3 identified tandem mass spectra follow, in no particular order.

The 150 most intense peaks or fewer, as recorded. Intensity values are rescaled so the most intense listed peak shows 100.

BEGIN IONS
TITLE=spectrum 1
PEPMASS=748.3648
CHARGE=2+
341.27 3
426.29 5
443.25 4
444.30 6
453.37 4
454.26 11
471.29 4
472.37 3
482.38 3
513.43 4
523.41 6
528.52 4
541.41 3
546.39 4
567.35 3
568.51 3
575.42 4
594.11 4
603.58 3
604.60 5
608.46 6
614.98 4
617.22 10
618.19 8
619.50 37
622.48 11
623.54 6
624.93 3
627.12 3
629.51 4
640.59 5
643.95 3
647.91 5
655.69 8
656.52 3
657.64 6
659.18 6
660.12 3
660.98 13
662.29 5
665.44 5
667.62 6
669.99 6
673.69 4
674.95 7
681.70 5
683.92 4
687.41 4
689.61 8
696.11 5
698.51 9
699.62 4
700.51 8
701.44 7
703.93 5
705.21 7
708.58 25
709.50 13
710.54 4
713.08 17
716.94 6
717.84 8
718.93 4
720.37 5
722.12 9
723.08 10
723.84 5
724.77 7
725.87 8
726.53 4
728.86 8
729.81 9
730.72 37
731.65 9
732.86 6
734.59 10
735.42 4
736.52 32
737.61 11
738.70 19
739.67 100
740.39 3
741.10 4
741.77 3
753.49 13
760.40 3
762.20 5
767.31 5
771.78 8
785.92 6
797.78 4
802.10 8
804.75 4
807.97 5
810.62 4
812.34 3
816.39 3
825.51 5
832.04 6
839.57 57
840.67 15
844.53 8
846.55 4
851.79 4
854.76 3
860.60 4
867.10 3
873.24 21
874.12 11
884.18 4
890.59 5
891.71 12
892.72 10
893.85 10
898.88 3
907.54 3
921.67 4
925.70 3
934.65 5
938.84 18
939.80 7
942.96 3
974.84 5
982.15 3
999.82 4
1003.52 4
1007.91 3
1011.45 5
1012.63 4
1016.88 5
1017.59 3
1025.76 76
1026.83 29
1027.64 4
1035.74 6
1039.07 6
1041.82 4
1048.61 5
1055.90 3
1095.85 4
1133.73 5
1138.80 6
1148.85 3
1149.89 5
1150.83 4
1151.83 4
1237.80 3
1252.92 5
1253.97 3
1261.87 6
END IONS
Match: QDNISVMYNNVAK
Conf.: 99%
Could also be: none in contention
Elemental formula: C63H102N18O22S; Cleavages seen: 6 of 12
Assignments:
* 341.27 = b3-NH3
* 453.37 = b4-H2O
* 454.26 = b4-NH3
* 541.41 = b5-NH3
* 708.58 = y6
* 709.50 = y6 isotope
* 739.67 = parent-H2O(2+)
* 839.57 = y7
* 840.67 = y7 isotope
* 938.84 = y8
* 939.80 = y8 isotope
* 1025.76 = y9
* 1026.83 = y9 isotope
* 1138.80 = y10
* 1252.92 = y11
* 1253.97 = y11 isotope

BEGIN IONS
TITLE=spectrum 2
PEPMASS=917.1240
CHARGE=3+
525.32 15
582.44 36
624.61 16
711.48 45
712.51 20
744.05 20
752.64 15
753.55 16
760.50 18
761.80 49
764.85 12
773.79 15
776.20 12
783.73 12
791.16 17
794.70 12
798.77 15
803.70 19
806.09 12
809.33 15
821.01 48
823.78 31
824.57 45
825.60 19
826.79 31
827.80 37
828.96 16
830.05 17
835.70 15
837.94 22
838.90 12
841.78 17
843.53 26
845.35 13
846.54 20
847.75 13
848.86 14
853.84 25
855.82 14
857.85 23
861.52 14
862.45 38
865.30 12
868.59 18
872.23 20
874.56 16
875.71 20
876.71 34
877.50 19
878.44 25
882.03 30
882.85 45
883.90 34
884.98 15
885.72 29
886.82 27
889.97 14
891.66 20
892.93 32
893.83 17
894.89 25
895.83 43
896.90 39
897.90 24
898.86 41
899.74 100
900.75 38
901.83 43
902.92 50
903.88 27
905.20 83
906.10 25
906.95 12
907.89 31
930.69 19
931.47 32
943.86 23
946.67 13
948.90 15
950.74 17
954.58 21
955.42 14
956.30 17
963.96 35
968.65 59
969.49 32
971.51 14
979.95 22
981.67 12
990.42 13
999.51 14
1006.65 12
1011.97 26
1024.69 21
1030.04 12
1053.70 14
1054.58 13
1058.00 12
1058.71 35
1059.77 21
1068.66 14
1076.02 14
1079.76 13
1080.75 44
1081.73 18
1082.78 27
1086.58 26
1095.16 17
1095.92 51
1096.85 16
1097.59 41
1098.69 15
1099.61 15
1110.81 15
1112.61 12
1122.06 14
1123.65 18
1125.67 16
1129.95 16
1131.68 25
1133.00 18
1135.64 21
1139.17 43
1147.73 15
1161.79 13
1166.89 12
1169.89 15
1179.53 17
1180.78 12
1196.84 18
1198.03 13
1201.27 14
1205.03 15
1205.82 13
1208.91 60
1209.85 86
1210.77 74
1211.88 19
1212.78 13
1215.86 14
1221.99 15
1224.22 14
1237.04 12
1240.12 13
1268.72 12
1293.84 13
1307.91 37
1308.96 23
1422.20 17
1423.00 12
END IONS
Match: SVSSLSPASNQPIATVIEGSLEDYER
Conf.: 90%
Could also be: none in contention
Elemental formula: C117H189N31O45; Cleavages seen: 10 of 25
Assignments:
* 582.44 = y4
* 711.48 = y5
* 712.51 = y5 isotope
* 824.57 = y6
* 825.60 = y6 isotope
* 846.54 = y15(2+)
* 891.66 = b18(2+)
* 930.69 = b10
* 963.96 = b20(2+)
* 968.65 = y8
* 969.49 = y8 isotope
* 1058.71 = b11
* 1059.77 = b11 isotope
* 1095.16 = y20(2+)
* 1097.59 = y9
* 1098.69 = y9 isotope
* 1210.77 = y10
* 1211.88 = y10 isotope
* 1268.72 = b13

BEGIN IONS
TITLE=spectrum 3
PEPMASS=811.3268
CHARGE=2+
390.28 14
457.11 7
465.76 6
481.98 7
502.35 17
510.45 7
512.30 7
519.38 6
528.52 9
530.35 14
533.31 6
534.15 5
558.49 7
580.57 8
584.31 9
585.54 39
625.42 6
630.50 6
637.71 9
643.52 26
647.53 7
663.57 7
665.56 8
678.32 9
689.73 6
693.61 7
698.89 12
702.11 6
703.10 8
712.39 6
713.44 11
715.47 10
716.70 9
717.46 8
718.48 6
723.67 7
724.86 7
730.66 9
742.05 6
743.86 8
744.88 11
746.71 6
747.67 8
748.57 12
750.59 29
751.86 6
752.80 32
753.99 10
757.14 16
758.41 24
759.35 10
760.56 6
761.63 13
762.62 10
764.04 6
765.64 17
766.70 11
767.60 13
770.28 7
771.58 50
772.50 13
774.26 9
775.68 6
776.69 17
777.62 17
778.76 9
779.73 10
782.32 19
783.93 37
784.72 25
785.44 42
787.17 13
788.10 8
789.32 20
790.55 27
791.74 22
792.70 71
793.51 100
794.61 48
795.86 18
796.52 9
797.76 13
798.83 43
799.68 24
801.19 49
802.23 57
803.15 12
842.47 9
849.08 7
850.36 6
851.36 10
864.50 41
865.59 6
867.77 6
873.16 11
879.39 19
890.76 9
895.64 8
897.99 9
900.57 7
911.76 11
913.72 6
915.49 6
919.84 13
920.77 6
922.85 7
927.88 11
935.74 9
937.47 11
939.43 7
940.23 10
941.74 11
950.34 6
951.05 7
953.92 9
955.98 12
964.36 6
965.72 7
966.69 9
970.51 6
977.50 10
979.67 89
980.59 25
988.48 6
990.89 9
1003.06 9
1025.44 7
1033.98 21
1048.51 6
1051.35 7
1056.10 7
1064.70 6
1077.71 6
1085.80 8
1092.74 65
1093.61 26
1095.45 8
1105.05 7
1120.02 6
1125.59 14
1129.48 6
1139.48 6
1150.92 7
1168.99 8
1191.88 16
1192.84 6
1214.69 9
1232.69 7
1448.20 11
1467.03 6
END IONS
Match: ADDEVLDDDDESQR
Conf.: 90%
Could also be: none in contention
Elemental formula: C62H96N18O33; Cleavages seen: 7 of 13
Assignments:
* 390.28 = y3
* 502.35 = a5 or y4-NH3
* 512.30 = b5-H2O
* 519.38 = y4
* 530.35 = b5
* 625.42 = b6-H2O
* 643.52 = b6
* 758.41 = b7
* 759.35 = b7 isotope
* 802.23 = parent-H2O(2+)
* 864.50 = y7
* 865.59 = y7 isotope
* 970.51 = b9-H2O
* 979.67 = y8
* 980.59 = y8 isotope
* 988.48 = b9
* 1092.74 = y9
* 1093.61 = y9 isotope
* 1191.88 = y10
* 1192.84 = y10 isotope
* 1214.69 = b11-H2O
* 1232.69 = b11

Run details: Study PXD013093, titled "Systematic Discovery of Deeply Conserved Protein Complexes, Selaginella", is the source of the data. Sample species: Selaginella moellendorffii. Protease for the digest: trypsin. The data come from Orbitrap Fusion Lumos. Fragments were measured at unit resolution, so match them within 0.5 m/z.